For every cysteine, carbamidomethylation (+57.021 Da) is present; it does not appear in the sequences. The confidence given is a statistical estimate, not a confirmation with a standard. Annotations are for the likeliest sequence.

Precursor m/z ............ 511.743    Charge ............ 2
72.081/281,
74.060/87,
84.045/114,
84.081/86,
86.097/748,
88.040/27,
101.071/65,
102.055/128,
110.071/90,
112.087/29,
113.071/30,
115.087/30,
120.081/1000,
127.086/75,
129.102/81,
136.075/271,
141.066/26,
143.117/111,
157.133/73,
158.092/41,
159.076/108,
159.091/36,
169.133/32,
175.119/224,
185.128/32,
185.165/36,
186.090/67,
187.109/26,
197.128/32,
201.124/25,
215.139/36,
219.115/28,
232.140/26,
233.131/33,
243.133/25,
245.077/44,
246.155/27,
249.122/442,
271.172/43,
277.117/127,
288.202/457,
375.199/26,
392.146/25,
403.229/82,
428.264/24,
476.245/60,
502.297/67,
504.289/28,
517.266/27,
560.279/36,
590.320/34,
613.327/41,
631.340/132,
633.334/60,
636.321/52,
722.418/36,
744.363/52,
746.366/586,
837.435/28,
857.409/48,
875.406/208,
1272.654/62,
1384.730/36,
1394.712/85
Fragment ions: 175.119 [y1 +R], 288.202 [y2 +L], 403.229 [y3 +D], 502.297 [y4 +V], 631.340 [y5 +E], 746.366 [y6 +D], 875.406 [y7 +E], 277.117 [b2 +FE], 392.146 [b3 +D], 158.092 [y1-NH3], 271.172 [y2-NH3], 613.327 [y5-H2O], 249.122 [a2], 245.077 [int. ED], 72.081 [Imm-V], 84.045 [Imm-E-H2O], 86.097 [Imm-L/I], 88.040 [Imm-D], 102.055 [Imm-E], 112.087 [Imm-R-NH3], 120.081 [Imm-F]
Peptide call: FEDEVDLR (0.99)
Modifications: none
Chemical formula: C44H67N11O17
Theoretical neutral mass: 1021.4716 Da
Intensity explained: 68%
Cleavages seen: 7 of 7
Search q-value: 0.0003
Observed mass: 1021.471 Da
Stretches of unproven order: none

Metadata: This one is from Pseudomonas aeruginosa BWHPSA046. Sample conditions: strain: PAO1; material: total cell lysate; extract: streptavidin enrichment of desthiobiotin-clicked proteins. The digesting enzyme was trypsin. MS/MS acquired on Q Exactive Plus. Fragments with a clear isotope pattern were recalculated as singly charged ions.